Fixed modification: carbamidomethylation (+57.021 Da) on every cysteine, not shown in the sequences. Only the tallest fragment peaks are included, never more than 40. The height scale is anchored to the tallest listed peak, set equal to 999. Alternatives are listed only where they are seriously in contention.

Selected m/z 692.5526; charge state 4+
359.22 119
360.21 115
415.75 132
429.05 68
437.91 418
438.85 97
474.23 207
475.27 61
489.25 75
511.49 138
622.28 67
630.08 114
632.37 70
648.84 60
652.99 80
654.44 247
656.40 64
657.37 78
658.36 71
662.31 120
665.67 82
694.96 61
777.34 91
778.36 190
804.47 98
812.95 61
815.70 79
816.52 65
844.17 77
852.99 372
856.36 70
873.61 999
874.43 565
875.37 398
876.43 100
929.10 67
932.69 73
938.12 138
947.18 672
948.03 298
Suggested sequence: M(+15.99)GQAGSTISN(+0.98)SHAQPFDFPDDSQNAK [0.35]; alternatively M(+15.99)GQ(+0.98)AGSTISNSHAQPFDFPDDSQNAK [0.15]; alternatively M(+15.99)GQAGSTISNSHAQ(+0.98)PFDFPDDSQNAK [0.15]
Precursor neutral mass: 2766.181 Da
Assignments for the leading candidate:
437.91	y8 2+
511.49	y9 2+
630.08	b13 2+
662.31	y6
777.34	y7
856.36	y8-H2O
873.61	b17 2+
947.18	b18 2+

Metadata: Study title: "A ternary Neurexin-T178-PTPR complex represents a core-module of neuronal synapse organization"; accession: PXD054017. The study's record names Mus musculus and Rattus norvegicus. The sample: material: brain membrane fraction; treatment: affinity purification with anti-NXPH3; method: Orbitrap Elite, CID top10. Digestion: trypsin. Fragmentation: CID. MS2 resolution: low (0.5 m/z tolerance).